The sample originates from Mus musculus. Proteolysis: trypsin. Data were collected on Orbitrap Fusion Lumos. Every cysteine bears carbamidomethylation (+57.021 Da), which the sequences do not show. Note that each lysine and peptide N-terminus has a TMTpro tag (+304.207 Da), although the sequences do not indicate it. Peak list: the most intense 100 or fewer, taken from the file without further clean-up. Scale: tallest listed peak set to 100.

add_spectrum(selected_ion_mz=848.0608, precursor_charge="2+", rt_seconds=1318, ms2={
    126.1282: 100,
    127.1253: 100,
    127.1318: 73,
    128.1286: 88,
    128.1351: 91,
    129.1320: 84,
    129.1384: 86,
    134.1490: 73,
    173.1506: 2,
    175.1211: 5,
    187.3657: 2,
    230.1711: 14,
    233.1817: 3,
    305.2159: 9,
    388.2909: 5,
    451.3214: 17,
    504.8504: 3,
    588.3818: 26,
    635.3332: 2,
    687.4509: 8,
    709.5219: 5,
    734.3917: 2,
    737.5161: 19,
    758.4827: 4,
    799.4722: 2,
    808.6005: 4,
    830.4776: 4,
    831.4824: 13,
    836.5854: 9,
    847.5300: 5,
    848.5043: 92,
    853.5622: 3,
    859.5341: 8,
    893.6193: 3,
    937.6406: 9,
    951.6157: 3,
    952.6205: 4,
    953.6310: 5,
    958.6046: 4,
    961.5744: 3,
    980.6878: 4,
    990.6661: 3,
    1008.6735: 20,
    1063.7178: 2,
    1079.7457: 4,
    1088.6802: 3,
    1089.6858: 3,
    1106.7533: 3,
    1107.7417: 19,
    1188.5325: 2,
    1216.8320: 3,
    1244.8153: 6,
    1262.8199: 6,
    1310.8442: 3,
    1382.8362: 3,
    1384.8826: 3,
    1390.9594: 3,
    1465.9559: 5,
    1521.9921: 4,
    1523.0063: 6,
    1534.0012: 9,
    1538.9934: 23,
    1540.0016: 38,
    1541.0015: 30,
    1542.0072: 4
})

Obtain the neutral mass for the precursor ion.
Take the m/z, subtract 1.00728, multiply what remains by 2, and you get 1694.107 Da.

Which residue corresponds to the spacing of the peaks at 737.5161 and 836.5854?
That is a gap of 99.0693, so it matches valine (V) (residue mass 99.0684).

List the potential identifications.
KVTAVHK
Match confidence: very strong, 99%

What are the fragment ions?
126.1282	reporter
127.1253	reporter
127.1318	reporter
128.1286	reporter
128.1351	reporter
129.1320	reporter
129.1384	reporter
134.1490	reporter
305.2159	tag ion
451.3214	y1
588.3818	y2
687.4509	y3
709.5219	a1
737.5161	b1
758.4827	y4
808.6005	a2
836.5854	b2
859.5341	y5
937.6406	b3
958.6046	y6
990.6661	b4-H2O
1008.6735	b4
1079.7457	a5
1107.7417	b5

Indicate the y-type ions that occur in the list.
y1, y2, y3, y4, y5 and y6.

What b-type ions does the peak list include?
b1, b2, b3, b4 and b5.

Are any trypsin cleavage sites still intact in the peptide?
1, after K1.

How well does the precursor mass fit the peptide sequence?
The theoretical m/z is 848.0585, which gives an error of +2.7 ppm.